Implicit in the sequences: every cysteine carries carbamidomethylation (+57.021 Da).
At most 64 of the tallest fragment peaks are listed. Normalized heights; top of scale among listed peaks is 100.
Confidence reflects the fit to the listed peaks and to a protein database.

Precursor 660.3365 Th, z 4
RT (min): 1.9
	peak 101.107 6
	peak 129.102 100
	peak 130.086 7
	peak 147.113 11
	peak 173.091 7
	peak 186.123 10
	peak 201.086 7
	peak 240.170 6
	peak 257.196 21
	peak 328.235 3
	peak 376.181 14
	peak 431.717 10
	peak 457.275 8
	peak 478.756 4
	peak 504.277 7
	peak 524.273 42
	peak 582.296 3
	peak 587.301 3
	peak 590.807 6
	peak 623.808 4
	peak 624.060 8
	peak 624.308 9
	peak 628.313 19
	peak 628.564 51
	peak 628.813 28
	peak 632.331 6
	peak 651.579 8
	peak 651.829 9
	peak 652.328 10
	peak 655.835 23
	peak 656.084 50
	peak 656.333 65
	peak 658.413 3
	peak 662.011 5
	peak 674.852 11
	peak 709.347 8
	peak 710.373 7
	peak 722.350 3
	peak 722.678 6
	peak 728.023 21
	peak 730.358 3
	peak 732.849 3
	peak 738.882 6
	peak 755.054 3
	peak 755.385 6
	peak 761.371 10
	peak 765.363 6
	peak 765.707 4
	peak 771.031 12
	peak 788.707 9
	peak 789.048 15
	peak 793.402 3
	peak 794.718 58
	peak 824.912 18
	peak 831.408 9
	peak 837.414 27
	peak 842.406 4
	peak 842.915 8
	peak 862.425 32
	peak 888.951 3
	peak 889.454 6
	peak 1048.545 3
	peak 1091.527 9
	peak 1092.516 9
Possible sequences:
1. KKAEGGGGGGRPGAPAAGDGKTEQKGGDK (99%)
Mass error: -1.9 ppm | Explained intensity: 84% | Bond coverage: 17 of 28 | Protein match: Heterogeneous nuclear ribonucleoprotein U (HNRNPU, Q00839) | Taxon: Homo sapiens | Neutral mass: 2637.317 Da
Peak identities:
147.113  y1
376.181  y4
504.277  y5
632.331  y6
761.371  y7
862.425  y8
431.717  y8^2+
524.273  y10^2+
842.406  y18^2+
1091.527  y25^2+
728.023  y25^3+
771.031  y26^3+
794.718  y27^3+
837.414  y28^3+
628.313  y28^4+
257.196  b2
129.102  b2^2+
328.235  b3
457.275  b4
590.807  b14^2+
674.852  b16^2+
710.373  b17^2+
738.882  b18^2+
824.912  b20^2+
888.951  b21^2+
755.054  b25^3+
831.408  b28^3+
130.086  y1-NH3
240.170  b2-NH3
582.296  b14-NH3^2+
101.107  a1
655.835  precursor-H2O^4+
656.084  precursor-NH3^4+
173.091  internal AE-CO
186.123  internal GK
201.086  internal AE
628.564  y28^4+ isotope
628.813  y28^4+ 2nd isotope
656.333  precursor-NH3^4+ isotope
755.385  b25^3+ isotope
889.454  b21^2+ isotope

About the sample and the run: The sample originates from Homo sapiens. Sample conditions: extract: whole proteome; method: triplex SILAC (light/medium/heavy), basic reversed-phase fractionation, Q Exactive; silac mix: light lenalidomide 1 uM, medium lenalidomide 10 uM, heavy DMSO; fraction: 09. Digest: trypsin. Fragmented using HCD.